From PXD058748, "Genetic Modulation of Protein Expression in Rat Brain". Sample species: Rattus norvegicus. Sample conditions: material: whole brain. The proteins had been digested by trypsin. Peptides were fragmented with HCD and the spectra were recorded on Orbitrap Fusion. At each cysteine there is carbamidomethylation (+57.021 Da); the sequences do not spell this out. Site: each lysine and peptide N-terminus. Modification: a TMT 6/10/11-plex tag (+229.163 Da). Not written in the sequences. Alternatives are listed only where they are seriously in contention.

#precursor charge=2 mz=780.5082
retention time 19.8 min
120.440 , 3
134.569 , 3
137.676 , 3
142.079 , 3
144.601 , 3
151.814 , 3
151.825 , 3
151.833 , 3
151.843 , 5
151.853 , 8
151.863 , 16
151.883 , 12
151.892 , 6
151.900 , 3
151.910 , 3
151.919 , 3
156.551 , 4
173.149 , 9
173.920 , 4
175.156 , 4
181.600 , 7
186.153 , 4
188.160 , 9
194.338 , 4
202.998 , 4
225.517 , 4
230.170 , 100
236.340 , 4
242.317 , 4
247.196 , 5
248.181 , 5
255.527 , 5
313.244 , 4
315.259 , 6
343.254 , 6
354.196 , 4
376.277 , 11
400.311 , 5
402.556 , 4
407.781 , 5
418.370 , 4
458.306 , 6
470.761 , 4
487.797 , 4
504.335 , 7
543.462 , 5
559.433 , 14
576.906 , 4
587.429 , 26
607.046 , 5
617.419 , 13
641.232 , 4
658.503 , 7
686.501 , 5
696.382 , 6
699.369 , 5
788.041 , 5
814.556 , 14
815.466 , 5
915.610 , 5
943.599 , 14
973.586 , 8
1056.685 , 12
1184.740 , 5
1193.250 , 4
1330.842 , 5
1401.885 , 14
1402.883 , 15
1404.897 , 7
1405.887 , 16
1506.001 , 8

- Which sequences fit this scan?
  KVQELQK (almost certain)

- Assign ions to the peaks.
  376.277	y1
504.335	y2
617.419	y3
973.586	y6
587.429	b1
686.501	b2
814.556	b3
943.599	b4
1056.685	b5
1184.740	b6
559.433	a1
658.503	a2
230.170	cleaved tag

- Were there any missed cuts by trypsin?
  The enzyme failed to cut after K1, giving a count of 1.

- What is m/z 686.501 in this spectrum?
  Peak m/z 686.501 -> b2: the first 2 residues (KV), charge 1+.